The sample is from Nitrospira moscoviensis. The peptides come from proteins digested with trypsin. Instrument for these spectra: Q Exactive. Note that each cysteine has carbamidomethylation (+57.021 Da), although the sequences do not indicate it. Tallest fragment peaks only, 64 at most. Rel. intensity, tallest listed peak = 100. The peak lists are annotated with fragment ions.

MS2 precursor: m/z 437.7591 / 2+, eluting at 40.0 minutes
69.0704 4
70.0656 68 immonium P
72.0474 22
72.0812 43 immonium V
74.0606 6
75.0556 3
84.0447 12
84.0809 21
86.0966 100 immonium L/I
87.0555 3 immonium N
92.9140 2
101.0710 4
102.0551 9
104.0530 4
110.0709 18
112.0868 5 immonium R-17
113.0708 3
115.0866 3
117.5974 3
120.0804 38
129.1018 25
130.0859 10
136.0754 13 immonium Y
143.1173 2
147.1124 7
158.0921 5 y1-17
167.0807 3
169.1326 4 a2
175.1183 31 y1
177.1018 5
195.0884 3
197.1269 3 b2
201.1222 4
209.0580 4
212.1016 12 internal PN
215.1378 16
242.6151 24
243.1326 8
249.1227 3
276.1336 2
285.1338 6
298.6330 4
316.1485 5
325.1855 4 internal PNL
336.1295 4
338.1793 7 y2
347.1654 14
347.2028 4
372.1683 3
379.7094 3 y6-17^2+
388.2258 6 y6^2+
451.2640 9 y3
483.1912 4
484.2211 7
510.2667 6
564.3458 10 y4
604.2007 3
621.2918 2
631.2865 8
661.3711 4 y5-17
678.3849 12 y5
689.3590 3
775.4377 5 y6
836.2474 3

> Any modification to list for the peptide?
No, nothing to report.

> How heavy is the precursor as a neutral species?
Subtract 1.00728 from the m/z and multiply the result by 2: 873.504 Da.

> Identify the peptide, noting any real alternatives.
VPNLIYR - 0.99